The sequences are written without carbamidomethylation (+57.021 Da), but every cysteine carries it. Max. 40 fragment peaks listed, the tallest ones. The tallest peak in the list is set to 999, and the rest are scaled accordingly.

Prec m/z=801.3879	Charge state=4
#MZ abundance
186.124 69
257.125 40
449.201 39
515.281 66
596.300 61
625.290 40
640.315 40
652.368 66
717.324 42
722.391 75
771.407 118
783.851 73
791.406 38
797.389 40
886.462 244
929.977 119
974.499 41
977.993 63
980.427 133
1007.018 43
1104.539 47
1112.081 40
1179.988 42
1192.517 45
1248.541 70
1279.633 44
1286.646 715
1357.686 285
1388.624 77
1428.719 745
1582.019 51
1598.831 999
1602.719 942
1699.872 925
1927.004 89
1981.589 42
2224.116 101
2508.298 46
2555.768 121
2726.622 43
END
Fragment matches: {"y9": 974.50, "y12": 1286.65, "y13": 1357.69, "y14": 1428.72, "y15^2": 771.41, "y16": 1598.83, "y17": 1699.87, "y20^2": 977.99, "b3": 257.13, "b10": 980.43, "b13": 1248.54, "y16-NH3^2": 791.41}
Best match: GAQGEPHTMAPNGPSATGLAAPQSSSSSRPPTR - 90%
Elemental formula: C131H212N44O48S
Share of listed intensity explained: 60%
Backbone bonds with an ion: 10 of 32
Source protein: Serine/threonine-protein kinase PAK 4 (Pak4, Q8BTW9)
Protein's organism: Mus musculus
Observed mass: 3201.522 Da
Stretches of unproven order: G1-Q3, G4-A10, P11-G13, P14-A16, P22-S24, S25-R33

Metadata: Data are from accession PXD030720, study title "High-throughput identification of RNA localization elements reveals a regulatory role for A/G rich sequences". Sample organism: Mus musculus. Sample details: material: RNA pull-down eluate from differentiated neuronal cell lysate; extract: desthiobiotinylated RNA affinity purification. Digested with trypsin. MS/MS acquired on Q Exactive HF. Processing: isotope clusters collapsed and converted to charge 1; other peaks left as measured.